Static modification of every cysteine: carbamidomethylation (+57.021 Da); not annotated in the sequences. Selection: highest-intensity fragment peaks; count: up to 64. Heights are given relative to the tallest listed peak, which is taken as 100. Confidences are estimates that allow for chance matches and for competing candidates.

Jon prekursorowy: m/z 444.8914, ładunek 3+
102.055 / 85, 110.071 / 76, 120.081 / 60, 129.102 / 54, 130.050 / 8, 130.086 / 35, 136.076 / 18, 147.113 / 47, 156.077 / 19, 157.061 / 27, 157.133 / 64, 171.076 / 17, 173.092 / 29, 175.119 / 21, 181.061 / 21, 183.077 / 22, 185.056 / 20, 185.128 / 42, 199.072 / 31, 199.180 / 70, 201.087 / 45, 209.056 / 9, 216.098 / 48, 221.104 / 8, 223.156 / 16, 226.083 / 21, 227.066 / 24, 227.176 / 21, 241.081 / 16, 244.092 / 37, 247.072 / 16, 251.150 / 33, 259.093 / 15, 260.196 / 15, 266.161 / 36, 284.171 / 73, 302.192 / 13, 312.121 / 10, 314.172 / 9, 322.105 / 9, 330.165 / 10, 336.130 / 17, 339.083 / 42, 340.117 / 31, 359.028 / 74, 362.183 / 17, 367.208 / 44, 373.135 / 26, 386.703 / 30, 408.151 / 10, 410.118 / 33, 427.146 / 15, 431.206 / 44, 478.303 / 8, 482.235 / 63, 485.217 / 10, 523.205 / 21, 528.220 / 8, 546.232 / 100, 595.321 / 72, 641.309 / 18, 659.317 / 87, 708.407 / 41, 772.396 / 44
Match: HLEEQAM(+15.99)FALK (confidence 0.90)
Chemical formula: C59H93N15O18S; Calculated mass: 1331.6544 Da; Precursor mass error: -1.5 ppm; Backbone bonds with an ion: 4 of 10; Protein: Uncharacterized protein (PTTT1_LOCUS42986, A0A8J9TBC5); Measured neutral mass: 1331.652 Da
Explained peaks:
- 102.06: imm. E
- 110.07: imm. H
- 120.08: imm. F
- 129.10: y1-H2O+
- 147.11: y1+
- 130.09: y1-NH3+
- 251.15: b2+
- 362.18: b3-H2O+
- 223.16: a2+
- 260.20: y2+
- 478.30: y4+

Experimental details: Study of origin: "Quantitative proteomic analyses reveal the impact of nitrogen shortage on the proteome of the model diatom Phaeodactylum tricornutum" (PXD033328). The sample was prepared from Phaeodactylum tricornutum. Protease for the digest: trypsin. Acquisition details: instrument Q Exactive HF, fragmentation HCD.